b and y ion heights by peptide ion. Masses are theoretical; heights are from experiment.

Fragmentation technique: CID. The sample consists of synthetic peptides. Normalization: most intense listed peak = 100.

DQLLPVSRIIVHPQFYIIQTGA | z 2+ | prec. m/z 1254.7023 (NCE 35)
[734.935,2] (b(13)++)
[765.414,2] (y(7))
[798.965,4] (b(14)++)
[872.499,5] (b(15)++)
[909.515,3] (b(8))
[912.483,1] (y(8))
[954.031,25] (b(16)++)
[1010.573,35] (b(17)++)
[1020.075,10] (y(18)++)
[1022.599,4] (b(9))
[1040.541,2] (y(9))
[1067.115,28] (b(18)++)
[1076.618,3] (y(19)++)
[1131.144,27] (b(19)++)
[1133.160,2] (y(20)++)
[1135.683,16] (b(10))
[1137.594,33] (y(10))
[1181.668,10] (b(20)++)
[1197.189,26] (y(21)++)
[1210.178,8] (b(21)++)
[1234.752,46] (b(11))
[1274.653,12] (y(11))
[1371.811,100] (b(12))
[1373.721,11] (y(12))
[1486.805,3] (y(13))
[1596.922,5] (b(14))
[1599.889,1] (y(14))
[1743.990,5] (b(15))
[1843.022,1] (y(16))
[1907.054,2] (b(16))

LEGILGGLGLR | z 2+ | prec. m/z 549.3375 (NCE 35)
[175.119,2] (y(1))
[243.134,18] (b(2))
[288.203,3] (y(2))
[300.155,14] (b(3))
[343.221,2] (y(7)++)
[345.224,14] (y(3))
[413.239,31] (b(4))
[428.274,7] (y(9)++)
[458.309,4] (y(4))
[492.795,5] (y(10)++)
[515.330,17] (y(5))
[526.324,32] (b(5))
[572.352,90] (y(6))
[583.345,6] (b(6))
[640.366,3] (b(7))
[685.436,100] (y(7))
[753.451,8] (b(8))
[798.520,5] (y(8))
[810.472,2] (b(9))
[855.541,54] (y(9))
[923.556,3] (b(10))
[984.584,2] (y(10))

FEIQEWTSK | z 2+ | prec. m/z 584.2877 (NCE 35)
[234.145,5] (y(2))
[277.118,53] (b(2))
[325.661,2] (y(5)++)
[335.193,10] (y(3))
[390.202,15] (b(3))
[446.232,20] (y(7)++)
[510.753,3] (y(8)++)
[518.261,11] (b(4))
[521.272,20] (y(4))
[647.304,8] (b(5))
[650.314,30] (y(5))
[778.373,53] (y(6))
[833.383,8] (b(6))
[891.457,100] (y(7))
[934.430,3] (b(7))
[1020.500,7] (y(8))
[1021.463,6] (b(8))

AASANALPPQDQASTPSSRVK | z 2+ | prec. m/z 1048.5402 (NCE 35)
[486.231,2] (b(6))
[599.315,5] (b(7))
[673.399,12] (y(6))
[700.860,2] (y(13)++)
[749.386,41] (y(14)++)
[774.447,4] (y(7))
[805.928,4] (y(15)++)
[841.447,2] (y(16)++)
[861.479,4] (y(8))
[898.469,3] (y(17)++)
[932.516,4] (y(9))
[933.987,2] (y(18)++)
[975.487,2] (b(20)++)
[977.503,4] (y(19)++)
[1036.506,3] (b(11))
[1060.575,19] (y(10))
[1175.601,3] (y(11))
[1235.601,1] (b(13))
[1400.713,7] (y(13))
[1423.681,3] (b(15))
[1497.766,100] (y(14))
[1610.850,4] (y(15))

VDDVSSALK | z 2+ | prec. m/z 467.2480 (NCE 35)
[147.113,5] (y(1))
[215.103,36] (b(2))
[260.197,4] (y(2))
[330.130,23] (b(3))
[331.234,5] (y(3))
[360.200,2] (y(7)++)
[418.266,9] (y(4))
[429.198,17] (b(4))
[505.298,64] (y(5))
[516.230,2] (b(5))
[603.262,7] (b(6))
[604.366,31] (y(6))
[674.299,3] (b(7))
[719.393,100] (y(7))
[787.383,8] (b(8))
[834.420,25] (y(8))

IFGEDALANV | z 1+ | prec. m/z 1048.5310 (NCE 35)
[416.250,2] (y(4))
[447.224,6] (b(4))
[487.287,6] (y(5))
[562.251,13] (b(5))
[602.314,4] (y(6))
[633.288,38] (b(6))
[731.357,2] (y(7))
[746.372,72] (b(7))
[788.378,14] (y(8))
[817.409,100] (b(8))
[931.452,76] (b(9))
[935.447,3] (y(9))

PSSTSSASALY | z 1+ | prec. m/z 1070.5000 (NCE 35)
[373.172,3] (b(4))
[453.234,2] (y(4))
[460.204,4] (b(5))
[547.236,7] (b(6))
[618.273,20] (b(7))
[698.336,4] (y(7))
[705.305,20] (b(8))
[776.342,34] (b(9))
[799.383,4] (y(8))
[886.415,2] (y(9))
[889.426,100] (b(10))
[973.447,2] (y(10))

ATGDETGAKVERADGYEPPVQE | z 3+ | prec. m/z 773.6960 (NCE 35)
[276.119,3] (y(2))
[472.240,2] (y(4))
[569.293,31] (y(5))
[643.820,1] (b(13)++)
[698.336,2] (y(6))
[701.334,3] (b(14)++)
[703.289,1] (b(8))
[811.376,8] (b(16)++)
[875.898,100] (b(17)++)
[924.424,11] (b(18)++)
[972.950,2] (b(19)++)
[1022.485,76] (b(20)++)
[1073.998,3] (y(20)++)
[1086.514,28] (b(21)++)

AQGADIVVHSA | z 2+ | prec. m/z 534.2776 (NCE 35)
[177.087,2] (y(2))
[200.103,21] (b(2))
[257.124,6] (b(3))
[314.146,12] (y(3))
[328.162,6] (b(4))
[413.214,14] (y(4))
[434.730,1] (y(9)++)
[443.188,9] (b(5))
[446.238,5] (b(9)++)
[489.754,10] (b(10)++)
[498.759,12] (y(10)++)
[512.283,35] (y(5))
[556.273,11] (b(6))
[625.367,14] (y(6))
[655.341,8] (b(7))
[740.394,23] (y(7))
[754.409,9] (b(8))
[811.431,8] (y(8))
[868.452,100] (y(9))
[891.468,4] (b(9))